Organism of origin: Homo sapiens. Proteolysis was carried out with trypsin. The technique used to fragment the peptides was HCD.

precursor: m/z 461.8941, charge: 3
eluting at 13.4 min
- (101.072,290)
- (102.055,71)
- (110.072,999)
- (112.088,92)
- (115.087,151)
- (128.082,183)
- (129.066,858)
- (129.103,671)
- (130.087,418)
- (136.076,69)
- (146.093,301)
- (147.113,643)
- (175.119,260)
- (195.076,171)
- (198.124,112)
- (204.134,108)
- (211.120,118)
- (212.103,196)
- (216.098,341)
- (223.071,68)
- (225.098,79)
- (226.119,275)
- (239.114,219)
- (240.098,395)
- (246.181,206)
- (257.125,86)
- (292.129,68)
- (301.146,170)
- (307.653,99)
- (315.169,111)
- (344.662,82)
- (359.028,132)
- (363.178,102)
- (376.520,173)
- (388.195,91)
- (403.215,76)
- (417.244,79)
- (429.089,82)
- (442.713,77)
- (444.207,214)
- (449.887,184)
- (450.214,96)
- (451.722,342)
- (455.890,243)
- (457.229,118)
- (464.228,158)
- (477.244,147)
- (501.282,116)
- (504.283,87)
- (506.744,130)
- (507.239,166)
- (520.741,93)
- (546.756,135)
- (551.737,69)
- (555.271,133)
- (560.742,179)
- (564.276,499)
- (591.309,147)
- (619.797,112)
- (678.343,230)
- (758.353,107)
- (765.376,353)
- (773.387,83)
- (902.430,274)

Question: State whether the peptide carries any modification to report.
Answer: No reportable modification.

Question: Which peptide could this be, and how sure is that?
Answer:
- QQPQHSSSSNGVK | 99%

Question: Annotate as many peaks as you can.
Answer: 147.113: y1 +K, 246.181: y2 +V, 417.244: y4 +NG, 504.283: y5 +S, 591.309: y6 +S, 678.343: y7 +S, 765.376: y8 +S, 902.430: y9 +H, 451.722: y9++, 564.276: y11++ +PQ, 376.520: y11+++, 257.125: b2 +QQ, 129.103: y1-H2O, 130.087: y1-NH3, 442.713: y9-H2O++, 506.744: y10-H2O++, 507.239: y10-NH3++, 555.271: y11-H2O++, 619.797: y12-NH3++, 239.114: b2-H2O, 240.098: b2-NH3, 464.228: b4-H2O, 301.146: b5-H2O++, 344.662: b6-H2O++, 560.742: b11-H2O++, 101.072: a1, 455.890: prec-H2O+++, 198.124: QP-CO internal, 225.098: HS internal, 226.119: QP internal, 363.178: PQH internal, 110.072: H immonium